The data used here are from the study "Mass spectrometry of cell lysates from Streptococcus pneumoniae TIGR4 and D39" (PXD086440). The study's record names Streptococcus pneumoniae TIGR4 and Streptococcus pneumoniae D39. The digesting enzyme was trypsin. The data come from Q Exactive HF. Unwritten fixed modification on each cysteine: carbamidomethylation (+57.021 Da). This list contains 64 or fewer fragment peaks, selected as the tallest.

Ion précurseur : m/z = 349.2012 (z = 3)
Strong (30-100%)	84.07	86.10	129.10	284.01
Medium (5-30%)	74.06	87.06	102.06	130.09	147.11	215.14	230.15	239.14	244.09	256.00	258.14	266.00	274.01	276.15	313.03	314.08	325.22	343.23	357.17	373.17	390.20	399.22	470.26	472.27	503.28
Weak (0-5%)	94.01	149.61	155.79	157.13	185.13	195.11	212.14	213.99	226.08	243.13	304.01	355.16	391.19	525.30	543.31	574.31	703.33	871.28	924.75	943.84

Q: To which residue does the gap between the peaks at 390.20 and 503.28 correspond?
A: The residue mass of leucine or isoleucine (L/I) is 113.08, which matches the gap of 113.08.

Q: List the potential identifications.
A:
* TKLEALNEK (prob. 99%)

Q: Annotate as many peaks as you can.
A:
147.11 → y1
74.06 → y1 2+
276.15 → y2
390.20 → y3
503.28 → y4
230.15 → b2
343.23 → b3
472.27 → b4
543.31 → b5
130.09 → y1-NH3
258.14 → y2-H2O
373.17 → y3-NH3
243.13 → y4-H2O 2+
212.14 → b2-H2O
325.22 → b3-H2O
525.30 → b5-H2O
86.10 → imm L/I
87.06 → imm N
102.06 → imm E